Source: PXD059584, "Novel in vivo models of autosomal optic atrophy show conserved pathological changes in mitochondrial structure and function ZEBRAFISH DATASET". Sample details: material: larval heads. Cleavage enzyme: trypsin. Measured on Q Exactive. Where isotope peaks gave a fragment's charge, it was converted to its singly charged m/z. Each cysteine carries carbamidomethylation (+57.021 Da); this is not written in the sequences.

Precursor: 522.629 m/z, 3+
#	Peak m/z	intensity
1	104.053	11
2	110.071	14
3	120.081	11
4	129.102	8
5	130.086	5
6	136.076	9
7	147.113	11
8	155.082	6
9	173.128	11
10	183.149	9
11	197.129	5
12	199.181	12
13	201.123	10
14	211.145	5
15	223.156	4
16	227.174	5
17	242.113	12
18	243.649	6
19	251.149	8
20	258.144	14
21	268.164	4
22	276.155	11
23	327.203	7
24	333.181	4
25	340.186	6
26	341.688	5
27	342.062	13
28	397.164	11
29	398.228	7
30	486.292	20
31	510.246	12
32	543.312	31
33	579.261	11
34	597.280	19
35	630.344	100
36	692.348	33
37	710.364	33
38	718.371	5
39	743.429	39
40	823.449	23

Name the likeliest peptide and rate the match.
MQHLSLLLSGPLEK (prob. 0.99)

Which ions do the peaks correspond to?
630.344 y6
743.429 y7
710.364 b6
692.348 b6-18
543.312 y5
823.449 b7
486.292 y4
597.280 b5
258.144 y2-18
110.071 imm H
242.113 internal SGP
199.181 internal LL-28
510.246 b4
397.164 b3
276.155 y2
104.053 imm M
173.128 internal LS-28
147.113 y1
201.123 internal LS
183.149 internal PL-28
129.102 y1-18
251.149 internal HL
155.082 internal GP
340.186 internal PLE
243.649 y4^2
227.174 internal LL
211.145 internal PL
130.086 y1-17
268.164 internal GPL
223.156 internal HL-28

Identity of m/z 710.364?
At m/z 710.364: b6, corresponding to the first 6 residues (MQHLSL), charge 1+.

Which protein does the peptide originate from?
Death-associated protein-like 1 homolog (dap1b, Q9I9N0), residues 58 to 71.

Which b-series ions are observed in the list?
b3, b4, b5, b6 and b7.

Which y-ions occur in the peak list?
y1, y2, y4, y5, y6 and y7.